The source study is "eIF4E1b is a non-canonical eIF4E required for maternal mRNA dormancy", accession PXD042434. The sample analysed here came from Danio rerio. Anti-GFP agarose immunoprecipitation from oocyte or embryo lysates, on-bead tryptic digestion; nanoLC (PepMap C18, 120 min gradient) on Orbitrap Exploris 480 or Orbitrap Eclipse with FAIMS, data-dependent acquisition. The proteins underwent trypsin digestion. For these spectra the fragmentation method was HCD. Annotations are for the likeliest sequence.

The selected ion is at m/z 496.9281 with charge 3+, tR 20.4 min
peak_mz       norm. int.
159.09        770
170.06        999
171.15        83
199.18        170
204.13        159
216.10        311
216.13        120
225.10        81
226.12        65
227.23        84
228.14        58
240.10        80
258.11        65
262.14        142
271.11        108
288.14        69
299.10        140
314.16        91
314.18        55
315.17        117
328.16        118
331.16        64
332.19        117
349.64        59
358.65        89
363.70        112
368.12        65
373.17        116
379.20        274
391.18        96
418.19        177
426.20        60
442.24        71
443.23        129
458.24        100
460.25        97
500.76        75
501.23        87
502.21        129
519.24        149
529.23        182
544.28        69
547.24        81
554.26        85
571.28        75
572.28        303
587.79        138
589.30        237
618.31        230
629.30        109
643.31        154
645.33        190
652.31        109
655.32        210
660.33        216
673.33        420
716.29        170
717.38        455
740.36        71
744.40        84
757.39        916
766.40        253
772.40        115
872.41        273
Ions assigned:
mz,ion
262.14,y2
315.17,NTV internal
328.16,b6-H2O^2+
373.17,y3-H2O
391.18,y3
458.24,b4
501.23,y4-H2O
502.21,y4-NH3
519.24,y4
572.28,b5
618.31,y5
645.33,a6
655.32,b6-H2O
673.33,b6
717.38,y6
744.40,a7
772.40,b7
Suggested sequence: REATNTVVVQEDK (confidence 0.99)
Modifications: none | Elemental formula: C61H105N19O24 | Theoretical neutral mass: 1487.7580 Da | Error: +3.0 ppm | Backbone bonds with an ion: 8 of 12 | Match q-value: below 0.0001 | Neutral mass: 1487.762 Da | Order taken from the database: R1-T4, D12-K13
Looks chimeric with: WESSKDPAEQQGK/3 at m/z 497.24, with y2 204.13, y3 332.19, y4 460.25, y5 589.30, y6 660.33, y7 757.39, y8 872.41